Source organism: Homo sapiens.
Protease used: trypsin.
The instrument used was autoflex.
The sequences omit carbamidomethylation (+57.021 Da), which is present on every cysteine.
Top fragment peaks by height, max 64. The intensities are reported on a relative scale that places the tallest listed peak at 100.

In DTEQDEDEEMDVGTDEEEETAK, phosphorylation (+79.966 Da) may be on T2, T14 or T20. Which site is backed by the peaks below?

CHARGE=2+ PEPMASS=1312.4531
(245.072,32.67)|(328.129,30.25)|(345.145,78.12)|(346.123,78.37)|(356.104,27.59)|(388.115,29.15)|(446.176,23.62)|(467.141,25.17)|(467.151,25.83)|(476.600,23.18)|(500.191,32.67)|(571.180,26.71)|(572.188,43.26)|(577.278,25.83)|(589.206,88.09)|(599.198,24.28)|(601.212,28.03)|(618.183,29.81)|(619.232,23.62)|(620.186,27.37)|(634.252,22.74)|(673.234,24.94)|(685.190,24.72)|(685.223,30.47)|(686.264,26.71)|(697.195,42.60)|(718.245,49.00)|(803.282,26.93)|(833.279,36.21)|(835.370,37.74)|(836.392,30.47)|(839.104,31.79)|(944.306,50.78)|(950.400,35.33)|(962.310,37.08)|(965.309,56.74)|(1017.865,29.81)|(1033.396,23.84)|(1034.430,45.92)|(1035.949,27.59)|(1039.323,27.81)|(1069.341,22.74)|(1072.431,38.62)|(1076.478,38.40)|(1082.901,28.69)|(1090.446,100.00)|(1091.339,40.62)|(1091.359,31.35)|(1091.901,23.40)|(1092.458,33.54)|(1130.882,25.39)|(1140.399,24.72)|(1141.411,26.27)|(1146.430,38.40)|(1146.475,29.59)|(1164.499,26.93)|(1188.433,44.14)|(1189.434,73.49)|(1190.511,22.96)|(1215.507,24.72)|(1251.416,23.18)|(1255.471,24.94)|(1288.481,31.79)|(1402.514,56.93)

y5 at 577.278, y7 at 835.370 and y8 at 950.400 will fit T14 but will not fit T20. The observation of b3 at 346.123, b5 at 589.206 and y12 at 1402.514 is consistent with T14 and inconsistent with T2. T14 bears the modification, and the peptide is DTEQDEDEEMDVGT[+79.9663]DEEEETAK.

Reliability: 90%
Competing matches: DTEQDEDEEMDVGTDEEEET[+79.9663]AK, probability 10%
Fragment matches for the first candidate: 1090.446 (y10-H3PO4), 589.206 (b5), 346.123 (b3), 1402.514 (y12), 944.306 (b8-H2O), 718.245 (b6), 1188.433 (y10), 572.188 (b5-NH3), 835.370 (y7), 962.310 (b8), 833.279 (b7), 950.400 (y8), 1091.359 (b9), 577.278 (y5), 1130.882 (y19-H2O²⁺)